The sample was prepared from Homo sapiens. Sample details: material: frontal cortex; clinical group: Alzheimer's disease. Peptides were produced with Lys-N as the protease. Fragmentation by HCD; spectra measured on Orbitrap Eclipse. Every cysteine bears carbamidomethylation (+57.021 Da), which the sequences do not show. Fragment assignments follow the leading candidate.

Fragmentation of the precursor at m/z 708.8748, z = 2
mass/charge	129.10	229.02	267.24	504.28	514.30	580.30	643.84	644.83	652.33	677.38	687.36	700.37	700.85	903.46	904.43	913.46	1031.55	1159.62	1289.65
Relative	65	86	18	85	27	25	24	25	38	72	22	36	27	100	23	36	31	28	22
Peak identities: 504.28: y4, 903.46: y9, 1031.55: y10 +K, 1159.62: y12 +AG, 580.30: y12(2+), 644.83: y13(2+) +E, 514.30: b5, 913.46: b10, 700.37: precursor-NH3(2+)
Peptide candidates:
1. KEAGKGGVADSREL	90%
Modifications: none
Chemical formula: C58H101N19O22
Calculated monoisotopic mass: 1415.7369 Da
Mass error: -1.3 ppm
Explained intensity: 50%
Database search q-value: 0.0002
Neutral mass: 1415.735 Da
Order not shown by the fragments: A3-G4, G6-D10, S11-L14